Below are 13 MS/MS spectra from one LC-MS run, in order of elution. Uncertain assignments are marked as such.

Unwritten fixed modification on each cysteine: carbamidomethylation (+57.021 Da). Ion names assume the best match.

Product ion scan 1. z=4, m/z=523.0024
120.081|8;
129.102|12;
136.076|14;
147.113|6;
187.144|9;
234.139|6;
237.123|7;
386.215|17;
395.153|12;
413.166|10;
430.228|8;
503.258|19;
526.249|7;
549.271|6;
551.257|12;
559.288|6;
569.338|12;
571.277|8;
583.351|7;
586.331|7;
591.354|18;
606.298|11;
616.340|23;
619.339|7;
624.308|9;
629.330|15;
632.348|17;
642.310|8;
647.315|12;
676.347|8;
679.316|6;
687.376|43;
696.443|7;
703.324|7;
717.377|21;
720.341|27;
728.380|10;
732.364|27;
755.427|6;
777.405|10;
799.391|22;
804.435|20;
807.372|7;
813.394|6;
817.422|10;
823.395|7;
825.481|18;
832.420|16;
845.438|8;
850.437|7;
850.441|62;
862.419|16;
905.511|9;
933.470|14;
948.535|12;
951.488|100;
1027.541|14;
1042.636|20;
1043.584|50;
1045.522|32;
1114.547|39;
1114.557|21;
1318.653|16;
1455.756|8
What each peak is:
imm(F)	120.08
y1-H2O	129.10
imm(Y)	136.08
y1	147.11
internal EPDA	413.17
y4	430.23
y9-NH3 2+	549.27
b5	571.28
y5	586.33
b6	642.31
y6	687.38
y7-H2O	832.42
y7	850.44
y8-H2O	933.47
y8	951.49
y9	1114.56
y11	1318.65
Peptide: TKEPDAEGFYTYTRPEGK 99%
Mods: none; Formula: C93H137N23O32; Measured neutral mass: 2087.980 Da; Residues whose order the peaks leave open: T1-D5, G8-F9, P15-G17

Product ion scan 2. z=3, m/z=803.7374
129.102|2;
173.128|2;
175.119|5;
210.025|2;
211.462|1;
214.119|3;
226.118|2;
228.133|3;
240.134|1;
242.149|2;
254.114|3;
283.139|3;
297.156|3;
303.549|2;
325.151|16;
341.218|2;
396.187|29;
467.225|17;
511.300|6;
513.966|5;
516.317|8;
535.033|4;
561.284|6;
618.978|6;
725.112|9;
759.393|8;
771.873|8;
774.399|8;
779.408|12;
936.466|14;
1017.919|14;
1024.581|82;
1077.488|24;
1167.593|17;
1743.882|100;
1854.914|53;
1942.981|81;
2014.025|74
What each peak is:
y1	175.12
internal AAA	214.12
a3	226.12
b3	254.11
a4	297.16
b4	325.15
b5	396.19
b6	467.23
y4	516.32
y15 2+	779.41
y18 2+	936.47
y9	1024.58
y17	1743.88
y18-NH3	1854.91
y19	1942.98
y20	2014.03
Peptide: (pyro)-QAAAAAAQGEGSSSSKPKPADILDR 90%
Mods: cyclisation to pyroglutamate on the N-terminus; Formula: C100H165N31O38; Measured neutral mass: 2408.190 Da; Residues whose order the peaks leave open: Q1-A3, G9-E10, G11-K16, P17-D21, I22-D24

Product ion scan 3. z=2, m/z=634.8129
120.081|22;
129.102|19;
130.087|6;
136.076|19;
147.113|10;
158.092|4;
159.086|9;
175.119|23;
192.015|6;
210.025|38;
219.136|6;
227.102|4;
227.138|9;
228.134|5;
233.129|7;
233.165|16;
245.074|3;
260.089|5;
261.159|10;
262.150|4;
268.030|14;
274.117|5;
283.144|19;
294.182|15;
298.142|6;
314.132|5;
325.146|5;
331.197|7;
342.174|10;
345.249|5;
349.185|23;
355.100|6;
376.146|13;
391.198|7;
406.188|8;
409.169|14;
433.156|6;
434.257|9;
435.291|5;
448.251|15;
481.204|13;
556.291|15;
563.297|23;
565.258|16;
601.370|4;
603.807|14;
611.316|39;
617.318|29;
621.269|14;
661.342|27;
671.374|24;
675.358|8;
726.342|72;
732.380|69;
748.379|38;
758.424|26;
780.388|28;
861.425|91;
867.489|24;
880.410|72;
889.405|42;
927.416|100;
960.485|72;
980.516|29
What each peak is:
imm(F)	120.08
y1-H2O	129.10
y1-NH3	130.09
y1	147.11
a2	233.17
b2	261.16
y3	349.19
y5	565.26
y8	880.41
Peptide: FLQDTVSEMAK 90%
Mods: none; Formula: C55H89N13O19S; Measured neutral mass: 1267.611 Da; Residues whose order the peaks leave open: F1-L2, D4-V6, S7-E8, M9-A10

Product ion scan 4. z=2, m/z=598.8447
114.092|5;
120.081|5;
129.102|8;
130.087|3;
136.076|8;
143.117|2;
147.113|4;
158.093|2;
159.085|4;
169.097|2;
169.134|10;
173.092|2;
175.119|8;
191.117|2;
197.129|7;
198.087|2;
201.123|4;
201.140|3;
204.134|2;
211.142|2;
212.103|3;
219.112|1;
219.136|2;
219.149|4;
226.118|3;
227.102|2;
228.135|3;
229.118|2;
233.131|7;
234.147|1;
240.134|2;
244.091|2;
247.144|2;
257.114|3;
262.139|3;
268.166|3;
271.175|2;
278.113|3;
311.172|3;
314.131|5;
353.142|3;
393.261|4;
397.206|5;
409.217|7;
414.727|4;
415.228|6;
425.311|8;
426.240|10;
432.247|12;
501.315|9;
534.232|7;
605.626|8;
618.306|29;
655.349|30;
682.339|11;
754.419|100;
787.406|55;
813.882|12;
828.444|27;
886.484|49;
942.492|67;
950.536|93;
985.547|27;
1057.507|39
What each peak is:
imm(F)	120.08
y1-NH3	158.09
y1	175.12
a2	219.15
internal APG	226.12
b2	247.14
y4-NH3	409.22
y4	426.24
y7	655.35
y8	754.42
y10	950.54
Peptide: VFPVVGTAPGPR 90%
Mods: none; Formula: C56H89N15O14; Measured neutral mass: 1195.675 Da; Residues whose order the peaks leave open: V1-F2, P3-V4, G6-A8, P9-P11

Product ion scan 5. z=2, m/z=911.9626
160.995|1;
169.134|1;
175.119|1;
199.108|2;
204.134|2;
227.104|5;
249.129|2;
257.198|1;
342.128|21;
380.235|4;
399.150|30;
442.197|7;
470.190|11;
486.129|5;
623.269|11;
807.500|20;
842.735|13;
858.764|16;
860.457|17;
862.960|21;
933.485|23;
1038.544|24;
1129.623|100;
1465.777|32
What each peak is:
y2	204.13
internal PED	342.13
internal PEDG	399.15
internal PEDGA	470.19
b6	623.27
y10	933.49
y12	1129.62
Peptide: (pyro)-QLPEDGAPVANTTATAVGK 60%; something unlisted 40%
Measured neutral mass: 1821.911 Da

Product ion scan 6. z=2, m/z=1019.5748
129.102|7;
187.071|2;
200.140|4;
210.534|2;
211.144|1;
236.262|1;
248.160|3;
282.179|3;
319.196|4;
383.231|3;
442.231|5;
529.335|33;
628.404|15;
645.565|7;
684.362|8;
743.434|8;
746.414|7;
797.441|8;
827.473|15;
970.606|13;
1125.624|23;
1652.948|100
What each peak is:
y1-H2O	129.10
b2	187.07
internal AK	200.14
internal PL	211.14
y2	248.16
internal PLA	282.18
y3	319.20
internal PLAT	383.23
internal KPTD	442.23
y5	529.34
y6	628.40
y7	743.43
b14-H2O 2+	746.41
y15	1652.95
Peptide: GEAKPTDKEIIIDVPLATK 90%
Mods: none; Formula: C91H156N22O30; Measured neutral mass: 2037.135 Da; Residues whose order the peaks leave open: G1-E2, A3-K4, P5-I12, P15-L16, T18-K19

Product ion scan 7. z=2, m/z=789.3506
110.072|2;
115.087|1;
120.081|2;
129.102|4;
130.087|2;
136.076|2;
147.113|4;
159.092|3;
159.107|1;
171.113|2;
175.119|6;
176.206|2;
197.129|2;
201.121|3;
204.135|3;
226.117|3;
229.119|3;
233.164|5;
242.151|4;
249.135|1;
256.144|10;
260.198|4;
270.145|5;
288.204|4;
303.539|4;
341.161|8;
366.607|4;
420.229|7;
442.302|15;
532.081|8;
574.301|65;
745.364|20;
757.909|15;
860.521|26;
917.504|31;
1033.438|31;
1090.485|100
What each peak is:
imm(F)	120.08
y1-H2O	129.10
y1-NH3	130.09
y1	147.11
imm(W)	159.09
y2	260.20
internal GPW	341.16
y3	420.23
y5	574.30
y7	745.36
y10	1033.44
y11	1090.49
Peptide: FGPWGAGCGNPGCLK 99%
Mods: only the fixed ones; Formula: C69H100N20O19S2; Measured neutral mass: 1576.687 Da; Residues whose order the peaks leave open: F1-W4, A6-C8, G9-N10, P11-G12

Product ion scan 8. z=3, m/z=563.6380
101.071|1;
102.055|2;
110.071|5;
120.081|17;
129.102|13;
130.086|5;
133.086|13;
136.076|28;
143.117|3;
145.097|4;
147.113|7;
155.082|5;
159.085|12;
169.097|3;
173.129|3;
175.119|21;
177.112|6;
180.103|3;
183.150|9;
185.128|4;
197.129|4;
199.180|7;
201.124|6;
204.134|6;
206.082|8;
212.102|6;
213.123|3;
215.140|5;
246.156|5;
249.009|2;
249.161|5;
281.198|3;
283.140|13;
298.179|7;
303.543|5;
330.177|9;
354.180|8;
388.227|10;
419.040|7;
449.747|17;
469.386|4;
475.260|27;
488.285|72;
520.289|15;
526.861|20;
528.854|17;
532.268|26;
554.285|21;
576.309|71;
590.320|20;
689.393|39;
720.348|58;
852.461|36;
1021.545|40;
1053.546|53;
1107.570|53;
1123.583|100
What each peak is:
a2	101.07
imm(Y)	136.08
y1	175.12
b3-H2O	212.10
y2	246.16
b4-H2O	283.14
b5-H2O	354.18
y4	388.23
y5	475.26
y11 2+	554.29
y6	576.31
y7	689.39
y8	852.46
y11	1107.57
Peptide: AGTAAPISPAYLTSAAAR 90%
Mods: none; Formula: C74H121N21O24; Measured neutral mass: 1687.892 Da; Residues whose order the peaks leave open: A1-I7, S8-A10

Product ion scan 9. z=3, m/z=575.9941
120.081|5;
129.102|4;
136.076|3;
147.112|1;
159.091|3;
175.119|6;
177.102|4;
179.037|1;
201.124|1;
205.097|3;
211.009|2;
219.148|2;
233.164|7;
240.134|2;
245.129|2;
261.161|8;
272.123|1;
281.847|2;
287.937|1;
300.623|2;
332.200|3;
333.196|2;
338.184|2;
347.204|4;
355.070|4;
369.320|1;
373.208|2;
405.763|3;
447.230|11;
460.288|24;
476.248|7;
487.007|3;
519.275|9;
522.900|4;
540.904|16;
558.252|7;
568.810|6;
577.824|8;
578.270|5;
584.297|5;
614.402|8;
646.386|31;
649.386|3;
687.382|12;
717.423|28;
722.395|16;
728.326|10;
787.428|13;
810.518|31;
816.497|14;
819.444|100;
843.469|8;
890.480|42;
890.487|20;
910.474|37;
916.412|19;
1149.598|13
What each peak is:
a2	129.10
y1	175.12
y3	347.20
y4	460.29
y6	646.39
y7	717.42
y8	816.50
b9	910.47
b12-H2O	1149.60
Peptide: GVMLTHTAVVASVITAR 90%
Mods: none; Formula: C75H132N22O22S; Measured neutral mass: 1724.960 Da; Residues whose order the peaks leave open: G1-V9, S12-V13, T15-A16

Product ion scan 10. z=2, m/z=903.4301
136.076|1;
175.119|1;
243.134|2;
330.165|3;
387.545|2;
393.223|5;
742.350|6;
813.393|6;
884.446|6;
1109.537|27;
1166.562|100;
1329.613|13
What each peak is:
imm(Y)	136.08
y1	175.12
b2	243.13
b3	330.17
y3	393.22
y6	742.35
y7	813.39
y10	1109.54
y11	1166.56
y12	1329.61
Peptide: LESFYGPQAAAYDAFR 99%
Mods: none; Formula: C84H116N20O25; Measured neutral mass: 1804.846 Da; Residues whose order the peaks leave open: L1-E2, P7-A9, A11-D13, A14-F15

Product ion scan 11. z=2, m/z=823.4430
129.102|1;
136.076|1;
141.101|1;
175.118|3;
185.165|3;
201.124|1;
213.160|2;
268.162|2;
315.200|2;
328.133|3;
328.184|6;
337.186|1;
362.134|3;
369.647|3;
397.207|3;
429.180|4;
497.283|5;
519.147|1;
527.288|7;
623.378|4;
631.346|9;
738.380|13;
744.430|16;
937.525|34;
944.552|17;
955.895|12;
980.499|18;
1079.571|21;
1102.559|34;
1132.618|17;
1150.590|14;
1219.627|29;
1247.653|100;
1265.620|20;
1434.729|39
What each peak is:
imm(Y)	136.08
y1	175.12
a2	185.17
b2	213.16
internal PAV	268.16
b3	328.18
internal LDAP	397.21
y6	738.38
y8	980.50
y9	1079.57
y10-H2O	1132.62
y10	1150.59
y11	1247.65
Peptide: VLDAPAVEITYGLER 99%
Mods: none; Formula: C74H120N18O24; Measured neutral mass: 1644.871 Da; Residues whose order the peaks leave open: V1-L2, E8-I9, T10-E14

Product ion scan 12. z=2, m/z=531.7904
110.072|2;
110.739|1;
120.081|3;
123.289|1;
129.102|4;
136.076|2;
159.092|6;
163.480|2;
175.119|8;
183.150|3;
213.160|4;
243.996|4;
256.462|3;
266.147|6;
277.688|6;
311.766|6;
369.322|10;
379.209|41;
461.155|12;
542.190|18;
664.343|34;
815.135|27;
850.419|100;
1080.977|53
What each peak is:
imm(F)	120.08
imm(W)	159.09
y1	175.12
b2	213.16
y3	379.21
y6	664.34
y7	850.42
Peptide: LVWGIDGFR 98%
Mods: none; Formula: C51H75N13O12; Measured neutral mass: 1061.566 Da; Residues whose order the peaks leave open: L1-V2, G4-D6, G7-F8

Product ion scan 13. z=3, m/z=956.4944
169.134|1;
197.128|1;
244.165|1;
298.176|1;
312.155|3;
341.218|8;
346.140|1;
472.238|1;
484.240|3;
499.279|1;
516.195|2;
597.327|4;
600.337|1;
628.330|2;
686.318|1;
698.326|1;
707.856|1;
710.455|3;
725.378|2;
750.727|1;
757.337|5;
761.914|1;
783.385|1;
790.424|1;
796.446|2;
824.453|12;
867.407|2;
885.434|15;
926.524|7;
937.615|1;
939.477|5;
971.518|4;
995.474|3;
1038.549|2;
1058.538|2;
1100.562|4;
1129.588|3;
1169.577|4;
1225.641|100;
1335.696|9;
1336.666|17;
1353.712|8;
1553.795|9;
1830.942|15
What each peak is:
internal PV-CO	169.13
internal PV	197.13
y2	244.17
internal PVT	298.18
b3	312.16
y3	341.22
internal PVTGE	484.24
internal PSDTD	516.20
internal PVTGEI	597.33
y7	710.46
y14-NH3 2+	725.38
y9	926.52
b10	939.48
b11	1038.55
y12	1225.64
y13-H2O	1335.70
y13-NH3	1336.67
Peptide: VDPVTGEIAGVFESIQPSDTDLGAKPPK 90%
Mods: none; Formula: C127H203N31O44; Measured neutral mass: 2866.461 Da; Residues whose order the peaks leave open: V1-P3, V4-G10, F12-Q16, P17-D19, T20-D21, L22-K25, P27-K28

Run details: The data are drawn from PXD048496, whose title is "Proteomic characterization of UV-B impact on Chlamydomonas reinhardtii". The sample material stems from Chlamydomonas reinhardtii. Sample details: material: cells, membrane-enriched pellet; treatment: UV-B; time: 16 h; medium: High Salt Medium. Digestion was done with trypsin. Mass spectrometer: Q Exactive HF.